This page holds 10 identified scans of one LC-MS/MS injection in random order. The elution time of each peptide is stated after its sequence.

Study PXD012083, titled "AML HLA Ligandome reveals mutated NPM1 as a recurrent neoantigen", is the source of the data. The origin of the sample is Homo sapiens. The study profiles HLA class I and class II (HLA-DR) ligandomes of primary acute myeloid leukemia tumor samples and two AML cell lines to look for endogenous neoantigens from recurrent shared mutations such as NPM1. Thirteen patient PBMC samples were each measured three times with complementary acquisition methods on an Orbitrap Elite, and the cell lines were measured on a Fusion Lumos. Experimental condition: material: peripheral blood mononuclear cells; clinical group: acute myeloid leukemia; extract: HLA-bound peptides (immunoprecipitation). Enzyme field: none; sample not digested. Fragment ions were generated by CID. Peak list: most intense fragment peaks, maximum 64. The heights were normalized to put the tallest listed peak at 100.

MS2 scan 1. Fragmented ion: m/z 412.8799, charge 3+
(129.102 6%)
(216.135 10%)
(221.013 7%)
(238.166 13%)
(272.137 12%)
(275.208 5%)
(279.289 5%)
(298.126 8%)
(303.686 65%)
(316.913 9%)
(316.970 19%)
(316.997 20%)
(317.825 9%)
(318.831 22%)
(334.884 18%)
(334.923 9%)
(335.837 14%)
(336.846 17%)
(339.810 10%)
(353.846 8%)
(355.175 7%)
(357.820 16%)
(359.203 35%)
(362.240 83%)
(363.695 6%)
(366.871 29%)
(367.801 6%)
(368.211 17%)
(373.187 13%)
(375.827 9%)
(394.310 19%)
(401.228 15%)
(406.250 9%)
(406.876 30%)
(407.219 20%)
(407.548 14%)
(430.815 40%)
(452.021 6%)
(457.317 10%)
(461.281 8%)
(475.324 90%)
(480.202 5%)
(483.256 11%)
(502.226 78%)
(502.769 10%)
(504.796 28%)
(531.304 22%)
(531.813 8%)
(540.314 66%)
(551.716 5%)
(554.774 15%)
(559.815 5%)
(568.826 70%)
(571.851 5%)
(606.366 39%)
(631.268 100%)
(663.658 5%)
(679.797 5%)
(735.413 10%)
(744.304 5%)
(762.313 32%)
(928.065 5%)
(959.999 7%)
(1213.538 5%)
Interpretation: RDTEEMLSKK
Certainty: 99%
Also possible: -
Labelled peaks: 631.268: b(5), 475.324: y(4), 362.240: y(3), 502.226: b(4), 303.686: y(5)++, 606.366: y(5), 359.203: y(6)-H2O++, 762.313: b(6), 406.876: precursor-H2O+++, 368.211: y(6)++, 373.187: b(3), 238.166: y(4)++, 272.137: b(2), 483.256: y(8)++, 216.135: int. SK, 735.413: y(6), 457.317: y(4)-H2O, 355.175: b(3)-H2O, 129.102: y(1)-H2O, 275.208: y(2), 744.304: b(6)-H2O
RT: 26.7 min

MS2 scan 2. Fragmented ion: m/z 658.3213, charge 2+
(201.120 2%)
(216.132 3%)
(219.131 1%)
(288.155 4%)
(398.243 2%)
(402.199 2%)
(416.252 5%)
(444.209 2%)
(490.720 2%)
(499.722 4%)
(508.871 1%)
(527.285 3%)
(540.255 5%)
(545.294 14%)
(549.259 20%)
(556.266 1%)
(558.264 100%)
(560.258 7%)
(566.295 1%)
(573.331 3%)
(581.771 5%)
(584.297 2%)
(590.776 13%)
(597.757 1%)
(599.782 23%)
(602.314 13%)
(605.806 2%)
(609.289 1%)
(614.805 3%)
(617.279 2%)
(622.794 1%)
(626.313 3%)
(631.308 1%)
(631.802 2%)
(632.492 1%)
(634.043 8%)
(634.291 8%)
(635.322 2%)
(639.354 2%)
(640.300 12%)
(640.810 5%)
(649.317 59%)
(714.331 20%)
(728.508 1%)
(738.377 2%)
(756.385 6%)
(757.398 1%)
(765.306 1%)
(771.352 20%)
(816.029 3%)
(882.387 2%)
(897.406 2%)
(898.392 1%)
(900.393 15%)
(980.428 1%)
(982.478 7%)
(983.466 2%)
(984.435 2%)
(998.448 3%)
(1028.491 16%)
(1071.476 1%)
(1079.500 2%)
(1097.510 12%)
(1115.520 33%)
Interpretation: SLSKEGPGPEDTV
Certainty: 99%
Also possible: -
Labelled peaks: 558.264: y(11)++, 649.317: precursor-H2O++, 1115.520: y(11), 599.782: b(12)++, 714.331: y(7), 771.352: y(8), 549.259: b(11)++, 1028.491: y(10), 900.393: y(9), 545.294: b(5), 590.776: b(12)-H2O++, 602.314: b(6), 1097.510: b(11), 982.478: b(10), 560.258: y(5), 756.385: b(8), 540.255: b(11)-H2O++, 416.252: b(4), 288.155: b(3), 614.805: y(12)++, 527.285: b(5)-H2O, 216.132: int. SK, 882.387: y(9)-H2O, 201.120: b(2), 617.279: y(6), 584.297: b(6)-H2O, 1079.500: b(11)-H2O, 398.243: b(4)-H2O, 738.377: b(8)-H2O, 402.199: int. SKEG, 605.806: y(12)-H2O++, 219.131: y(2)
RT: 55.9 min

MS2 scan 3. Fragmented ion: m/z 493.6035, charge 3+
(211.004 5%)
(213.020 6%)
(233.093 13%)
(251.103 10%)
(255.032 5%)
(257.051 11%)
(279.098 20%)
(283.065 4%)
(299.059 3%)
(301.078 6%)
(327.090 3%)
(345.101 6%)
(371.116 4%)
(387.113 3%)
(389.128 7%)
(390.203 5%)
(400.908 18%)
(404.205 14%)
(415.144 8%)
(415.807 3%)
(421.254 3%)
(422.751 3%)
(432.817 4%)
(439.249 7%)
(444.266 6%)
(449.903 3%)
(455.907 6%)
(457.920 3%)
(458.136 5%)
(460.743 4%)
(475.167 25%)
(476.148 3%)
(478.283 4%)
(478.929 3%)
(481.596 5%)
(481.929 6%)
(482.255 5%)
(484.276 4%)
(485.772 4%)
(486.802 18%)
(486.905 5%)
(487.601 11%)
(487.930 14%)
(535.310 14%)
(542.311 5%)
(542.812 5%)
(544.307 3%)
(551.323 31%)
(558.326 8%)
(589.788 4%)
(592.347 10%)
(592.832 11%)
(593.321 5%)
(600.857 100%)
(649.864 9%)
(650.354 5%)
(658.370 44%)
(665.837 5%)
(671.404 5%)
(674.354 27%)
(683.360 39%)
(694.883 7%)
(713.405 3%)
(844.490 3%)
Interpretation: YDVEKNNSRIKL
Certainty: 99%
Also possible: -
Labelled peaks: 600.857: y(10)++, 658.370: y(11)++, 551.323: y(9)++, 674.354: b(11)++, 279.098: b(2), 486.802: y(8)++, 400.908: y(10)+++, 487.930: precursor-NH3+++, 487.601: precursor-H2O+++, 592.347: y(10)-NH3++, 251.103: a(2), 439.249: y(11)+++, 542.812: y(9)-NH3++, 665.837: b(11)-NH3++, 478.283: y(8)-NH3++, 422.751: y(7)++
RT: 63.5 min

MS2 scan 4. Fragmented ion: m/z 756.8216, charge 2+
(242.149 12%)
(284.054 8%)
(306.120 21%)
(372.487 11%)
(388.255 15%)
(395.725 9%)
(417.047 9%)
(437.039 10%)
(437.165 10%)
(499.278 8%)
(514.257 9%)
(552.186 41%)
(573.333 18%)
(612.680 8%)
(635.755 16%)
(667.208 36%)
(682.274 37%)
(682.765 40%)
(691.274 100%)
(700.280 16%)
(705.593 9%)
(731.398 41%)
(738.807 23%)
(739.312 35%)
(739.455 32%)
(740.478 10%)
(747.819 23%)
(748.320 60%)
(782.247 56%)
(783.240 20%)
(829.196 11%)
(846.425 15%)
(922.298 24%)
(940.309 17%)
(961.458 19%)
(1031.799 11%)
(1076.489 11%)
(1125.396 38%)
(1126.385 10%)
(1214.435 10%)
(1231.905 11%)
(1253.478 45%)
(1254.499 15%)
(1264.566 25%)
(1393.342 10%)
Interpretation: (pyro)-QHGMDDDGTGQKQI
Certainty: 99%
Also possible: -
Labelled peaks: 691.274: b(13)++, 748.320: precursor-NH3++, 782.247: b(7), 1253.478: b(12), 731.398: y(7), 552.186: b(5), 682.765: b(13)-NH3++, 1125.396: b(11), 682.274: b(13)-H2O++, 667.208: b(6), 1264.566: y(12), 922.298: b(9)-H2O, 747.819: precursor-H2O++, 306.120: b(3), 961.458: y(9), 573.333: y(5), 940.309: b(9), 846.425: y(8), 388.255: y(3), 242.149: y(2)-H2O, 1076.489: y(10), 437.165: b(4), 499.278: y(4)-NH3
RT: 50.6 min

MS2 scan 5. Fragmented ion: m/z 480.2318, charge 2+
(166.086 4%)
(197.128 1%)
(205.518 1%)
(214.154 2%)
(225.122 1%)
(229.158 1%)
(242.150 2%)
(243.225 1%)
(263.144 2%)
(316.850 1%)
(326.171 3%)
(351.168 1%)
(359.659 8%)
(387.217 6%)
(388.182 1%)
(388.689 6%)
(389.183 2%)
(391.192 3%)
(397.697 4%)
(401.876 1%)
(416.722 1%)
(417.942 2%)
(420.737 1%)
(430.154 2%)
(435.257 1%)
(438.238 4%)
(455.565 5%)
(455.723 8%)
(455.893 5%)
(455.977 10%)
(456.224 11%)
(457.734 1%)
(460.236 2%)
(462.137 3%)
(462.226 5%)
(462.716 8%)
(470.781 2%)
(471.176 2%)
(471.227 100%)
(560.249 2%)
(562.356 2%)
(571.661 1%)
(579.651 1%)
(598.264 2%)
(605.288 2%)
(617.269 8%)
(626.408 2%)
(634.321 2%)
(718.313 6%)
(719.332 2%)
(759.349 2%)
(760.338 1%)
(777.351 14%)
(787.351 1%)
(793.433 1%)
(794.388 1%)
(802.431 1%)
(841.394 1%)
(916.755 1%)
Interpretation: QLTGGHEAF
Certainty: 90%
Also possible: -
Labelled peaks: 471.227: precursor-H2O++, 777.351: b(8)-NH3, 617.269: y(6), 359.659: y(7)++, 718.313: y(7), 388.689: b(8)-H2O++, 397.697: b(8)++, 166.086: y(1), 326.171: b(3)-NH3, 389.183: b(8)-NH3++, 214.154: a(2), 242.150: b(2), 560.249: y(5), 794.388: b(8), 225.122: b(2)-NH3
RT: 56.9 min

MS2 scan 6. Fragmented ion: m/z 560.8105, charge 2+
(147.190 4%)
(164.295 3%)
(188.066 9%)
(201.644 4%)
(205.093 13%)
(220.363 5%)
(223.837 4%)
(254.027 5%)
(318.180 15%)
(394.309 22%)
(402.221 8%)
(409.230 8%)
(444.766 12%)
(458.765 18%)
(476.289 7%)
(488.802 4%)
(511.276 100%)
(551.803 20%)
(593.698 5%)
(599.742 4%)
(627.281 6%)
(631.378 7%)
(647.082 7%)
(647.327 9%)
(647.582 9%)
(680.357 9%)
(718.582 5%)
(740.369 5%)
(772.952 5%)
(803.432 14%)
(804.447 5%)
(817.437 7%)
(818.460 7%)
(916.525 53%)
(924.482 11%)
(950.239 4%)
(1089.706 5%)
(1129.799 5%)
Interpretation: VPALLHGDLW
Certainty: 99%
Also possible: -
Labelled peaks: 511.276: y(9)++, 916.525: b(9), 551.803: precursor-H2O++, 458.765: b(9)++, 318.180: y(2), 803.432: b(8), 205.093: y(1), 924.482: y(8), 402.221: b(8)++, 631.378: b(6), 627.281: y(5), 740.369: y(6)
RT: 133.7 min

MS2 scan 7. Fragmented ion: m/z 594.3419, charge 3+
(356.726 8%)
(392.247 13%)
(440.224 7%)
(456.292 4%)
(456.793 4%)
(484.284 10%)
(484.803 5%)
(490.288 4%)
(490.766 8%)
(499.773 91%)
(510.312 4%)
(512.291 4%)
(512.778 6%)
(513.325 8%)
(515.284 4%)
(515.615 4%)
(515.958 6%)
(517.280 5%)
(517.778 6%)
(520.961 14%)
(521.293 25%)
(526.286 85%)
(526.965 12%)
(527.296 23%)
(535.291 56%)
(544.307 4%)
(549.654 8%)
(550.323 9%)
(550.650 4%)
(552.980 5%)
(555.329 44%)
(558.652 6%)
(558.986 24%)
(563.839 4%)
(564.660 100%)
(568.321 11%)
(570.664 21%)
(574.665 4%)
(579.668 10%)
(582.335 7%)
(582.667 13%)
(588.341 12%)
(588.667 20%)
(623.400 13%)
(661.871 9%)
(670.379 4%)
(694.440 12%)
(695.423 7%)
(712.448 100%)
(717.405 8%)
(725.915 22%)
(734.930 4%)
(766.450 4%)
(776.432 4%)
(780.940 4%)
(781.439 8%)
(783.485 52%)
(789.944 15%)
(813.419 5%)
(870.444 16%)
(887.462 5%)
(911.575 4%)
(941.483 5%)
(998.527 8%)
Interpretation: (pyro)-QTARKSTGGKAPRKQLA
Certainty: 99%
Also possible: -
Labelled peaks: 712.448: y(6), 499.773: b(10)++, 526.286: b(11)-H2O++, 535.291: b(11)++, 783.485: y(7), 555.329: y(11)-NH3++, 725.915: b(14)++, 588.667: precursor-NH3+++, 870.444: b(9), 789.944: b(15)++, 623.400: int. PRKQL, 392.247: y(7)++, 588.341: precursor-H2O+++, 568.321: b(5), 661.871: b(13)++, 356.726: y(6)++, 781.439: b(15)-NH3++, 998.527: b(10), 717.405: b(14)-NH3++, 490.766: b(10)-H2O++, 695.423: y(6)-NH3, 440.224: b(4), 813.419: b(8), 484.803: y(9)++, 911.575: y(8), 456.793: y(8)++ 13C, 766.450: y(7)-NH3, 563.839: y(11)++, 456.292: y(8)++, 780.940: b(15)-H2O++, 510.312: int. PRKQ
RT: 18.9 min

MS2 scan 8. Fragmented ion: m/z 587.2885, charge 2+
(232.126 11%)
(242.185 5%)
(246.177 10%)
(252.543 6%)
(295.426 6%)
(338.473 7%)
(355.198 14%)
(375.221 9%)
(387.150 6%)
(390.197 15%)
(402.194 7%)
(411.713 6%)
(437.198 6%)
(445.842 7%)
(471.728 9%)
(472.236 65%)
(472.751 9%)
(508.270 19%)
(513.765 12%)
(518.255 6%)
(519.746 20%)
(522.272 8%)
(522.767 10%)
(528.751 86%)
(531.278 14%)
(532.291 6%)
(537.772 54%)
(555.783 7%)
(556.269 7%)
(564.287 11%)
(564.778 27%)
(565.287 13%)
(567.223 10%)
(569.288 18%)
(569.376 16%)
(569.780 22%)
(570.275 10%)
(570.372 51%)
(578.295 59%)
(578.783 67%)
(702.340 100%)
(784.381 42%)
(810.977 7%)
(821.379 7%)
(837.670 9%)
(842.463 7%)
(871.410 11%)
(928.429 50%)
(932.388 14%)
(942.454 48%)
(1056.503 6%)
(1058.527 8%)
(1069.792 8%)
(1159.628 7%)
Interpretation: LKDDPSQSANV
Certainty: 99%
Also possible: -
Labelled peaks: 702.340: y(7), 528.751: b(10)++, 578.783: precursor-NH3++, 472.236: b(4), 942.454: b(9), 784.381: b(7), 519.746: b(10)-H2O++, 569.288: b(5), 390.197: y(4), 932.388: y(9), 232.126: y(2), 871.410: b(8), 471.728: b(9)++, 518.255: y(5), 1056.503: b(10), 242.185: b(2)
RT: 40.7 min

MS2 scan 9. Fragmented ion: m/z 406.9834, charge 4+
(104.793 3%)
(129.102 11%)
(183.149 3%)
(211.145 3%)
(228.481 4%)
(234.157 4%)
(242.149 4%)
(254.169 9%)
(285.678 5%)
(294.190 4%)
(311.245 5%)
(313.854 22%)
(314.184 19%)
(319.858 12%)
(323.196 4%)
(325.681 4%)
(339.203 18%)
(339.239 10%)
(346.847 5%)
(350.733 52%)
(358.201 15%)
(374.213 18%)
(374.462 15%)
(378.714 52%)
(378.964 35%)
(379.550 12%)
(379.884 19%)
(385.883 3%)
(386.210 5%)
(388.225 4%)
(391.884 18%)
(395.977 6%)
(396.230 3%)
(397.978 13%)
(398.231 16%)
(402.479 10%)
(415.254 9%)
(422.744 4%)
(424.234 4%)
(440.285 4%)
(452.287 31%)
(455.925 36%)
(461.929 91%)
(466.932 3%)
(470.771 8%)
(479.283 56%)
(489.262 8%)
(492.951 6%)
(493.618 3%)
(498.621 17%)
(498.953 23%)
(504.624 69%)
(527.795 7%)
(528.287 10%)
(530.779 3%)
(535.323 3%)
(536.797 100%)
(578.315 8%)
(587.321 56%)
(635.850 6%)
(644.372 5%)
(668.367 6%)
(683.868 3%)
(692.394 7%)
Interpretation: (ac)-AKPLTDQEKRRQI
Certainty: 99%
Also possible: -
Labelled peaks: 536.797: y(8)++, 461.929: y(11)+++, 504.624: y(12)+++, 587.321: y(9)++, 479.283: y(7)++, 350.733: y(5)++, 455.925: b(11)+++, 452.287: b(4), 391.884: y(9)+++, 339.203: b(3), 358.201: y(8)+++, 319.858: y(7)+++, 402.479: precursor-H2O++++, 339.239: int. KPL, 528.287: y(8)-NH3++, 415.254: y(6)++, 470.771: y(7)-NH3++, 578.315: y(9)-H2O++, 692.394: y(11)++, 527.795: y(8)-H2O++, 668.367: b(6), 234.157: y(5)+++, 242.149: b(2), 325.681: b(6)-H2O++, 440.285: int. KPLT, 183.149: int. PL-CO, 535.323: b(5)-H2O, 211.145: int. PL
RT: 50.1 min

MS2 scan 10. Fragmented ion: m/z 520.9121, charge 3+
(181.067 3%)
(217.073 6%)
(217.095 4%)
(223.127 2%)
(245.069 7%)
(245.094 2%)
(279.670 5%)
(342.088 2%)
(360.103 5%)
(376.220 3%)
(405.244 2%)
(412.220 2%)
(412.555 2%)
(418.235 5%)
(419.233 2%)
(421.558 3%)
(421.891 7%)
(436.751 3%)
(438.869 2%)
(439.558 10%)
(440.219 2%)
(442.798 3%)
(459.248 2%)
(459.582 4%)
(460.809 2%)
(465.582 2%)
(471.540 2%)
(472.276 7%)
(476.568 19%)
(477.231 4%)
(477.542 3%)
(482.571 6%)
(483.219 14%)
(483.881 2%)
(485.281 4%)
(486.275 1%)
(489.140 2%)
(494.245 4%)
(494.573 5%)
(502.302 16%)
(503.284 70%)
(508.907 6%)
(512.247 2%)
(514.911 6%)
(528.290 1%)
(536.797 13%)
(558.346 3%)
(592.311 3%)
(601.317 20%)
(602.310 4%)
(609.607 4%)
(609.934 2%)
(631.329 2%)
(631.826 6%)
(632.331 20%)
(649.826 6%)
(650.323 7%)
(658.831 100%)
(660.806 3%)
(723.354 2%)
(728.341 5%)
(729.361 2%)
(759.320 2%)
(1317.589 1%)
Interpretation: DEDEEAAKDRRNI
Certainty: 99%
Also possible: -
Labelled peaks: 658.831: y(11)++, 601.317: y(10)++, 536.797: y(9)++, 439.558: y(11)+++, 650.323: y(11)-NH3++, 472.276: y(8)++, 514.911: precursor-H2O+++, 649.826: y(11)-H2O++, 482.571: y(12)+++, 360.103: b(3), 436.751: y(7)++, 592.311: y(10)-H2O++, 558.346: y(4), 723.354: y(12)++, 342.088: b(3)-H2O, 489.140: b(4), 528.290: y(9)-NH3++
RT: 35.9 min